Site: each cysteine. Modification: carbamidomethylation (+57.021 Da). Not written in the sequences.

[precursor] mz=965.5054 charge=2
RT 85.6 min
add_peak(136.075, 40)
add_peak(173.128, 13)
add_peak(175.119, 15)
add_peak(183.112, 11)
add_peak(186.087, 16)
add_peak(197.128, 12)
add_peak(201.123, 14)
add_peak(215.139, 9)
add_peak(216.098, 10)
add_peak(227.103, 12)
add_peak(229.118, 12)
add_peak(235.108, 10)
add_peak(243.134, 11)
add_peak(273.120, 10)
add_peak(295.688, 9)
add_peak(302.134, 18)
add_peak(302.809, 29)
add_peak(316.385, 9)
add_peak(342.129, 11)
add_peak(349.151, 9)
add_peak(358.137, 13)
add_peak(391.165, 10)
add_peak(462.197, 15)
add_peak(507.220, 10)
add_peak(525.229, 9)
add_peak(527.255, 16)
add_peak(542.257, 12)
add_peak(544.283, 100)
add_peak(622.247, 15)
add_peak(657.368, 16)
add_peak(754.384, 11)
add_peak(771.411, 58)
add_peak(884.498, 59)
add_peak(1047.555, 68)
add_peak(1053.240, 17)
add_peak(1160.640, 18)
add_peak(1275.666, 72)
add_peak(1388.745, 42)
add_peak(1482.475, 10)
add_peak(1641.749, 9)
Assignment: LANNEIDLYINLPSANR
Chance of being right: 99%
Mods: none
Molecular formula: C84H136N24O28
Calculated mass: 1928.9956 Da
Share of listed intensity explained: 72%
Cleavages seen: 9 of 16
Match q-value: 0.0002
Protein match: Multifunctional protein URA2 (URA2, P07259)
Location: 1430-1446
Protein's organism: Saccharomyces cerevisiae
Order not fixed by the main ion series: L1-E5, P13-N16
Peak identities: 136.075 [Imm-Y]; 175.119 [y1]; 186.087 [int(AN)]; 201.123 [int(ID-CO)]; 215.139 [int(EI-CO)]; 229.118 [int(ID)]; 243.134 [int(EI)]; 273.120 [int(SAN)]; 358.137 [int(NNE)]; 525.229 [b5-NH3]; 527.255 [y5-NH3]; 542.257 [b5]; 544.283 [y5]; 657.368 [y6]; 754.384 [y7-NH3]; 771.411 [y7]; 884.498 [y8]; 1047.555 [y9]; 1160.640 [y10]; 1275.666 [y11]; 1388.745 [y12]

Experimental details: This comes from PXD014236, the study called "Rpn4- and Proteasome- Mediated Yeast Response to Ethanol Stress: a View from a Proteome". Sample origin: Saccharomyces cerevisiae. Baker's yeast strains (wild type, RPN4 deletion, and reduced-proteasome PRE1 promoter mutant) were exposed briefly to ethanol. The proteomes were compared to see how the ubiquitin-proteasome system and Rpn4 shape the ethanol stress response. Conditions of this sample: medium: YPD. Protease: trypsin. Instrument of acquisition: Q Exactive HF.